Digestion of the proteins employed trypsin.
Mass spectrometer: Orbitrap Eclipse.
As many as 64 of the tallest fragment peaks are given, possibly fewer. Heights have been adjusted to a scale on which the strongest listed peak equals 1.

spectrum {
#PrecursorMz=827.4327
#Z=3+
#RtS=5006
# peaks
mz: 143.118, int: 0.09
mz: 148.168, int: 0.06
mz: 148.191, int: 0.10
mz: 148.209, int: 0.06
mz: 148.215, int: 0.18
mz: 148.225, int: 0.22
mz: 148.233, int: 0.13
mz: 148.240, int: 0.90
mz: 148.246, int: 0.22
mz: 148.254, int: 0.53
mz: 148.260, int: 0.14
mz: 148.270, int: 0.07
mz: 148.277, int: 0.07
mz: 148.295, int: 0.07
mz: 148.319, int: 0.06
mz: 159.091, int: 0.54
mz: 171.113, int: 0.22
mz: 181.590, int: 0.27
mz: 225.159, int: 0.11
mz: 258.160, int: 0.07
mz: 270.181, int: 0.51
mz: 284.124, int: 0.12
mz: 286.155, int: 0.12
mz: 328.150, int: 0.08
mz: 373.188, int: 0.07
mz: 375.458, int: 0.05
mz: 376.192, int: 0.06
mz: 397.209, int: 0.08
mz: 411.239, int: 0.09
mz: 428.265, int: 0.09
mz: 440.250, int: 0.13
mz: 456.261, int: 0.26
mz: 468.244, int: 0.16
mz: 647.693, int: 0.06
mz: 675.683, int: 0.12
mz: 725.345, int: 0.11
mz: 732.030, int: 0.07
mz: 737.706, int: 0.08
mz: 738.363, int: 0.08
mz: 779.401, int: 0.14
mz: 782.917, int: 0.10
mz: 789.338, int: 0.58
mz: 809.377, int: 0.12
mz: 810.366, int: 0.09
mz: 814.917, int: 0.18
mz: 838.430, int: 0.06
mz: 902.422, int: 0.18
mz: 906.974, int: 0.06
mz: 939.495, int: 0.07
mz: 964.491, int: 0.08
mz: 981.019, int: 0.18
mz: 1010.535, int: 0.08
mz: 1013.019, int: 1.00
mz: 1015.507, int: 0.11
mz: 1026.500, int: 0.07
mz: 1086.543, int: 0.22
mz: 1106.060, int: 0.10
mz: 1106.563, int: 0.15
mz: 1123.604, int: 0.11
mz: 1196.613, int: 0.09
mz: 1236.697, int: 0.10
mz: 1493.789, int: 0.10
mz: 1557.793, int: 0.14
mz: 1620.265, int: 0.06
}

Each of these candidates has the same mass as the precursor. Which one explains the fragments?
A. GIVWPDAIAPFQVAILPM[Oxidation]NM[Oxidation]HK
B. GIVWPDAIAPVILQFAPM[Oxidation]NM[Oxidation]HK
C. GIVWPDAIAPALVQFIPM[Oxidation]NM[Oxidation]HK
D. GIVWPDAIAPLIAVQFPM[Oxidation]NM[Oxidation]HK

GIVWPDAIAPFQVAILPM[Oxidation]NM[Oxidation]HK, candidate A.

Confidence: 98%
Interpreted peaks: 789.34 = y6, 902.42 = y7 +L, 1015.51 = y8 +I, 1086.54 = y9 +A, 1557.79 = y13, 779.40 = y13(2+), 814.92 = y14(2+) +A, 906.97 = y16(2+) +AI, 964.49 = y17(2+) +D, 1013.02 = y18(2+) +P, 1106.06 = y19(2+) +W, 737.71 = y19(3+), 171.11 = b2 +GI, 270.18 = b3 +V, 456.26 = b4 +W, 725.35 = y6-64, 1493.79 = y13-64, 782.92 = y14-64(2+), 981.02 = y18-64(2+), 143.12 = a2, 428.27 = a4, 258.16 = internal VW-28, 284.12 = internal PDA, 286.16 = internal VW, 373.19 = internal PFQ, 397.21 = internal PDAI, 468.24 = internal PDAIA, 159.09 = W immonium, 1106.56 = y19(2+) M+1